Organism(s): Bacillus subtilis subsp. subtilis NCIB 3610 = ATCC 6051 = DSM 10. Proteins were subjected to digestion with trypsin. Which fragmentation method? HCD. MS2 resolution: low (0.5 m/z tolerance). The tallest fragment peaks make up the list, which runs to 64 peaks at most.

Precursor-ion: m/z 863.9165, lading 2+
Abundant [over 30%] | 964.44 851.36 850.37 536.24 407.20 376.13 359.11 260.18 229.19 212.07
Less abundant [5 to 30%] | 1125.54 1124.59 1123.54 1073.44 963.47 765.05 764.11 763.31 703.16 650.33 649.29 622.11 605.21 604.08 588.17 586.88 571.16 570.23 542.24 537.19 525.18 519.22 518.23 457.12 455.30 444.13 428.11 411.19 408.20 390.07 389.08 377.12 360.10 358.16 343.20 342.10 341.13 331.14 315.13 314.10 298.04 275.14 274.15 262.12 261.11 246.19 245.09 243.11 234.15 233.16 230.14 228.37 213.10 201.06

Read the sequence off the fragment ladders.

The precursor has m/z 863.9165 and charge 2+, which gives a neutral mass of 1725.818 Da.

Reading from the C-terminal end, the y series starts at water plus a proton (19.018):
y2 260.18: +241.16 = possibly K/Q + L/I
y3 407.20: +147.02 = F
y4 536.24: +129.04 = E
y5 649.29: +113.05 = L/I
y6 763.31: +114.02 = N
y7 850.37: +87.06 = S
y8 963.47: +113.10 = L/I
y9 1123.54: +160.07 = C(+57.02)
Last y -> MH+ (whole peptide): 603.29 = a gap, not read here

With a proton (1.007) as the starting point, the b ladder from the N-terminus reads:
b2 229.19: +228.18 = possibly D + L/I, or E + V, or M + P, or N + N
b3 376.13: +146.94 = F
b5 604.08: +227.95 = possibly D + L/I, or E + V, or M + P, or N + N
b6 764.11: +160.03 = C(+57.02)
b8 964.44: +200.33 = possibly A + E, or L/I + S, or T + V

Putting the steps together: [gap 228.18]F[gap 227.95]C[+57.0215]LSNLEF[gap 241.16]. This is not a full sequence. Mass does not tell L from I, so L stands for either.

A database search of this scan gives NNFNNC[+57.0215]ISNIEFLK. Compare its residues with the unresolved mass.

228.18 = NN (calculated 228.086)
227.95 = NN (calculated 228.086)
241.16 = LK (calculated 241.179)
Total: 1725.814 Da calculated, 1725.818 Da from the precursor.

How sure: high, 99%
Fragment ions:
m/z 201.06: a2
m/z 212.07: b2-NH3
m/z 229.19: b2
m/z 243.11: y2-NH3
m/z 260.18: y2
m/z 358.16: b3-H2O
m/z 359.11: b3-NH3
m/z 376.13: b3
m/z 407.20: y3
m/z 408.20: y3 iso1
m/z 518.23: y4-H2O
m/z 519.22: y4-NH3
m/z 536.24: y4
m/z 604.08: b5
m/z 649.29: y5
m/z 763.31: y6
m/z 764.11: b6
m/z 850.37: y7
m/z 963.47: y8
m/z 964.44: b8
m/z 1123.54: y9